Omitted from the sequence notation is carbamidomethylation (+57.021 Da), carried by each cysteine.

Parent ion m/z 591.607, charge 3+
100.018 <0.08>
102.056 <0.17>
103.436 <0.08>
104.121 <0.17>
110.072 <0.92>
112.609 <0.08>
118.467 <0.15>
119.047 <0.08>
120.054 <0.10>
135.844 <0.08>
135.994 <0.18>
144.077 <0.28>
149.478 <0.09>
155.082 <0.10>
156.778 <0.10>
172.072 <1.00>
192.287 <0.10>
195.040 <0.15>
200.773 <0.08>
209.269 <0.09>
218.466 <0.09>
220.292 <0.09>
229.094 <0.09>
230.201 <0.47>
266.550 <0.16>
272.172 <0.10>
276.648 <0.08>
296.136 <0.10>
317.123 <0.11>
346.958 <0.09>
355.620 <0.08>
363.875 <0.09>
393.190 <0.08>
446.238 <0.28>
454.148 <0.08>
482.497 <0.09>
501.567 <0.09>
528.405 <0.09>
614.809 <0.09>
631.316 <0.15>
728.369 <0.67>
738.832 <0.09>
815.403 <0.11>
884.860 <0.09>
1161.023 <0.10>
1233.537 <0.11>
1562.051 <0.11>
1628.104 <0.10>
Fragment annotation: 172.072 = b2, 110.072 = imm. H, 728.369 = y7, 446.238 = y4, 144.077 = a2, 102.056 = imm. E, 631.316 = y6, 815.403 = y8, 296.136 = internal-SAH, 155.082 = internal-PG, 272.172 = y2, 229.094 = b3, 393.190 = internal-SAHP
Suggested sequence: NGGESAHPAHSPGQSSPR
Confidence: strong, 90%
Elemental formula: C71H109N27O27; Bonds covered: 7 of 17; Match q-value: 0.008; Source protein: Ubiquitin carboxyl-terminal hydrolase 42 (Usp42, B2RQC2); Organism: Mus musculus; Neutral mass: 1771.799 Da; Order taken from the database: N1-G2, E4-H10, G13-Q14, P17-R18

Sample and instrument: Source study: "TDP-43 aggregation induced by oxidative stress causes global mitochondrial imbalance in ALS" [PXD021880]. Source organism: Mus musculus. Cleaved with trypsin. Instrument: Q Exactive HF. Fragment peaks have been charge-reduced to 1+ wherever their charge could be determined.